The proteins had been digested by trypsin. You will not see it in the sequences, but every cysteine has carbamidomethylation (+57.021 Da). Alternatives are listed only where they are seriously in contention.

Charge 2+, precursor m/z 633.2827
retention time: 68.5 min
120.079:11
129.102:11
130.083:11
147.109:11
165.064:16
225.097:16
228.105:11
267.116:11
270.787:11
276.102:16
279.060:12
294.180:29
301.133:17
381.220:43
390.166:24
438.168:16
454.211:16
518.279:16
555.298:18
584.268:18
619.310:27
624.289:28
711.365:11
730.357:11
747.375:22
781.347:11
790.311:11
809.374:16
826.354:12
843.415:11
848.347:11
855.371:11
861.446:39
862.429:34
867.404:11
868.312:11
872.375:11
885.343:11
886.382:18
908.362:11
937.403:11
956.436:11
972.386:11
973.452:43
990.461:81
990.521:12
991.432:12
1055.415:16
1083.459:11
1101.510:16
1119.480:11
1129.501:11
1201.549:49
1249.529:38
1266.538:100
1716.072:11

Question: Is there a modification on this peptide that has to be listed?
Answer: Yes, this peptide has oxidation on M1.

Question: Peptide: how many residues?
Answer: Residue count: 10.

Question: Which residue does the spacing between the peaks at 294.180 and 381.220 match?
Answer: The interval measures 87.040 and matches serine (S), residue mass 87.032.

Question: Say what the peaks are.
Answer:
m/z 294.180: y2 +FK
m/z 381.220: y3 +S
m/z 518.279: y4 +H
m/z 619.310: y5 +T
m/z 747.375: y6 +Q
m/z 990.461: y8 +EN
m/z 276.102: b2 +M(+15.99)Q
m/z 885.343: b7
m/z 972.386: b8 +S
m/z 129.102: y1-H2O
m/z 730.357: y6-NH3
m/z 843.415: y7-H2O
m/z 973.452: y8-NH3
m/z 1101.510: y9-NH3
m/z 868.312: b7-NH3
m/z 624.289: p-H2O++
m/z 120.079: Imm-F

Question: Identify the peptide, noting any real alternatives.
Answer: M(+15.99)QENQTHSFK
Match confidence: 99%

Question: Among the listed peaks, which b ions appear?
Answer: b2, b7 and b8.